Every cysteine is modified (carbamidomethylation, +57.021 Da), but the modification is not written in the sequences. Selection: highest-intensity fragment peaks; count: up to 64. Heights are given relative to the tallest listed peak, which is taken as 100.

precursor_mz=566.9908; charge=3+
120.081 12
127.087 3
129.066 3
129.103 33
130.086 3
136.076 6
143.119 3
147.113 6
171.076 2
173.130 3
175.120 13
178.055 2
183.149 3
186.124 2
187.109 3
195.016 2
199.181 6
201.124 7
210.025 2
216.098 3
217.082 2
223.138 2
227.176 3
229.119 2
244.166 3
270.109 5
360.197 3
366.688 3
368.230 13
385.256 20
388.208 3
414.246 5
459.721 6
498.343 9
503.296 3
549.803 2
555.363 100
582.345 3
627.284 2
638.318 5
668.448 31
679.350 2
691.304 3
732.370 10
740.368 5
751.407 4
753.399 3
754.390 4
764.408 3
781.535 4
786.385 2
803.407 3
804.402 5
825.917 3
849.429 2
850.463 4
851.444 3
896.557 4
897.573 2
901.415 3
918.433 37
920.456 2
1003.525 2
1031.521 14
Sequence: AGVKFNDADLIGLPLR
Confidence: 99%
Not ruled out: none close
Theoretical neutral mass: 1697.9465 Da
Matched intensity: 66%
Backbone bonds with an ion: 10 of 15
Protein: Proline--tRNA ligase (proS, Q99UK9)
Residues: 510-525
Protein's organism: Staphylococcus aureus
Measured neutral mass: 1697.951 Da
Order not shown by the fragments: A1-G2, V3-F5, N6-D7, P14-L15
Assignments: immonium F = 120.081, b2 = 129.066, y1 = 175.120, int(LI-CO) = 199.181, int(DL-CO) = 201.124, int(LI) = 227.176, int(DL) = 229.119, b7++ = 366.688, y3-NH3 = 368.230, y3 = 385.256, b9++ = 459.721, y4 = 498.343, b5 = 503.296, y5 = 555.363, y6 = 668.448, b7 = 732.370, y7 = 781.535, b8-NH3 = 786.385, b8 = 803.407, y8 = 896.557, b9-NH3 = 901.415, b9 = 918.433, a10 = 1003.525, b10 = 1031.521

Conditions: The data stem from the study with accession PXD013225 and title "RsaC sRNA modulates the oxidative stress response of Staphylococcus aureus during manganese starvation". This sample is of Staphylococcus aureus origin. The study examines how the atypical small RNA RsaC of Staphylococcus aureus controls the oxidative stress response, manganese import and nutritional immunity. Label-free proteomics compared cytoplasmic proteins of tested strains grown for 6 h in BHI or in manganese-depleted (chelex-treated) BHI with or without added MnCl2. Sample details: material: cytoplasmic proteins; method: label-free nanoLC-MS/MS. The peptides come from proteins digested with trypsin.